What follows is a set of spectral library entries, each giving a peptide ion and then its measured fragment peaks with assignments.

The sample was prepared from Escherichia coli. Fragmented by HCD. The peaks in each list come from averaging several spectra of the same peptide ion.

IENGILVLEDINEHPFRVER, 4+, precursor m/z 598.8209
• 167.082=0.047
• 169.134=0.141
• 172.072=0.035
• 175.119=0.077 y1
• 183.150=0.035
• 185.092=0.095
• 185.165=0.060
• 197.129=0.096
• 215.139=0.112 a2
• 217.137=0.056
• 218.150=0.039
• 226.119=0.036
• 233.096=0.310
• 243.080=0.075
• 243.134=0.069 b2
• 261.091=0.486
• 285.156=0.063
• 310.213=0.044
• 356.164=0.035
• 374.175=0.039
• 388.256=0.060
• 413.756=0.630
• 439.256=0.045
• 470.298=0.083
• 470.760=0.049 y7²⁺
• 510.293=0.110
• 517.299=0.076
• 592.302=0.052 y9²⁺
• 609.362=0.103
• 630.383=0.262
• 648.845=0.099 y10²⁺
• 680.399=0.054
• 706.358=0.099 y11²⁺
• 729.452=0.121
• 770.880=0.125 y12²⁺
• 826.504=1.000
• 827.421=0.149 y13²⁺
• 876.957=0.070 y14²⁺
• 933.499=0.075 y15²⁺
• 939.589=0.129
ID confidence: 99%